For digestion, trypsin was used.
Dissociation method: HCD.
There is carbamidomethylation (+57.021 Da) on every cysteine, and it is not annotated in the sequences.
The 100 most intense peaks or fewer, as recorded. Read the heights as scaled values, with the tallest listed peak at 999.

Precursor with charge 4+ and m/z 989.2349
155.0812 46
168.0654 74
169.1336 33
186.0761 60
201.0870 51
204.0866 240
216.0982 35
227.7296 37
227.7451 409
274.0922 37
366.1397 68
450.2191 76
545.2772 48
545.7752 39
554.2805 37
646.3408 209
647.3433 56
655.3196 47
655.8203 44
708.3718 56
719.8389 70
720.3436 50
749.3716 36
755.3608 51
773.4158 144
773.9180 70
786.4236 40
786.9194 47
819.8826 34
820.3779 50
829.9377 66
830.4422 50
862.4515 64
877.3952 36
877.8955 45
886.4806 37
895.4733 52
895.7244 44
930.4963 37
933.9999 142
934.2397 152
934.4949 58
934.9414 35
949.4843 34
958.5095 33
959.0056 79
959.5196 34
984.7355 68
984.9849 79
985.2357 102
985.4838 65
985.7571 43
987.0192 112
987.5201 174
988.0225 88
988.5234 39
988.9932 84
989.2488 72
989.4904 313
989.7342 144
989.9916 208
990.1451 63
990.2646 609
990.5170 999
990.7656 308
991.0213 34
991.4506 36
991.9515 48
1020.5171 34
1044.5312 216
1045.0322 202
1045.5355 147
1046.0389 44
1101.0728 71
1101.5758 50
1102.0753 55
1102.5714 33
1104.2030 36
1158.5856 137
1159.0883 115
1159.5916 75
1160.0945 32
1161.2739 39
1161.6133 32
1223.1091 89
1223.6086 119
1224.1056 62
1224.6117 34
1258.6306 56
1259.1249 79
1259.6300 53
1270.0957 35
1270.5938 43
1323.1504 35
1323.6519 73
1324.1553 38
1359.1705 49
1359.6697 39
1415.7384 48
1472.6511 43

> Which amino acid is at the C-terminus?
K = lysine.

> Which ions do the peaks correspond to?
1044.5312 (y21(2+)); 646.3408 (y6); 1045.0322 (y21(2+)+i); 987.5201 (y20(2+)+i); 1045.5355 (y21(2+)+2i); 1158.5856 (y23(2+)); 1223.6086 (y24(2+)+i); 1159.0883 (y23(2+)+i); 987.0192 (y20(2+)); 985.2357 (precursor-17(4+)+i); 1223.1091 (y24(2+)); 988.0225 (y20(2+)+2i); 1259.1249 (y25(2+)+i); 984.9849 (precursor-17(4+)); 450.2191 (y4); 1159.5916 (y23(2+)+2i); 1323.6519 (y26(2+)+i); 1101.0728 (y22(2+)); 719.8389 (b13(2+)); 984.7355 (precursor-18(4+)); 829.9377 (y16(2+)); 985.4838 (precursor-17(4+)+2i); 862.4515 (b7); 1224.1056 (y24(2+)+2i); 708.3718 (y14(2+)); 647.3433 (y6+i); 1258.6306 (y25(2+)); 1102.0753 (y22(2+)+2i); 1259.6300 (y25(2+)+2i); 201.0870 (int(AE)); 755.3608 (b14(2+)); 720.3436 (b13(2+)+i); 820.3779 (b15(2+)+i); 830.4422 (y16(2+)+i); 1101.5758 (y22(2+)+i); 1415.7384 (y14); 545.2772 (b10-18(2+)); 991.9515 (b18(2+)+i); 786.9194 (y15(2+)+i); 655.3196 (b12(2+)); 877.8955 (b16(2+)+i); 1046.0389 (y21(2+)+3i); 655.8203 (b12(2+)+i); 1270.5938 (b24(2+)+i); 786.4236 (y15(2+)); 988.5234 (y20(2+)+3i); 545.7752 (b10-18(2+)+i); 1324.1553 (y26(2+)+2i); 886.4806 (y17(2+)); 554.2805 (b10(2+)); 991.4506 (b18(2+)); 749.3716 (b6); 877.3952 (b16(2+)); 216.0982 (int(QS)); 1323.1504 (y26(2+)); 1270.0957 (b24(2+)); 949.4843 (b8); 1020.5171 (b9); 819.8826 (b15(2+)); 1224.6117 (y24(2+)+3i); 1102.5714 (y22(2+)+3i); 958.5095 (y19(2+)); 1160.0945 (y23(2+)+3i)

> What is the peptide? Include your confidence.
LQQHQNLSASMAEAEDLDGGSLSRPQSSGSLLPVSSEK
Estimated confidence: very strong, 99%

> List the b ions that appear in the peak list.
b6, b7, b8, b9, b10, b12, b13, b14, b15, b16, b18 and b24.

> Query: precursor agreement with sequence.
A theoretical m/z of 989.2341 puts the error at +0.8 ppm.